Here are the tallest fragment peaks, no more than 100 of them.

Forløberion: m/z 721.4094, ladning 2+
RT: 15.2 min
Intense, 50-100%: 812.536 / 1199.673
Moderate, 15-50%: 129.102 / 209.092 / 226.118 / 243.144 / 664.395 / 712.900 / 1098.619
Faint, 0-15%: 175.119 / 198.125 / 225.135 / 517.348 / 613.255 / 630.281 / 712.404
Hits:
- NKTGNDPVVTLKR: 0.99
Modifications: none
Precursor mass error: -0.4 ppm
Matched intensity: 85%
Backbone bonds with an ion: 6 of 12
Protein match: Small ribosomal subunit protein uS7 (rpsG, Q0RRS5)
Protein positions: 52-64
Neutral mass: 1440.804 Da
Order not shown by the fragments: G4-D6, P7-V9, T10-K12
Peak annotations:
y1	175.119
b2-H2O	225.135
b2-NH3	226.118
b2	243.144
y4	517.348
b6-NH3	613.255
b6	630.281
y12++	664.395
p-H2O++	712.404
p-NH3++	712.900
y7	812.536
y10	1098.619
y11	1199.673

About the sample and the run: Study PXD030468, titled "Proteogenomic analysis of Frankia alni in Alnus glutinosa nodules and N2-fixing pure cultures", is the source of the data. Derived from Frankia alni. Pellets lysed in LDS buffer with bead-beating, short SDS-PAGE, single-band in-gel reduction, iodoacetamide alkylation and trypsin digestion. NanoLC C18 60 min gradient on a Q Exactive HF, Top20 data-dependent acquisition, spectral counting. The sample: strain: ACN14a. Proteolytic enzyme: trypsin. The peptides were measured on Q Exactive HF.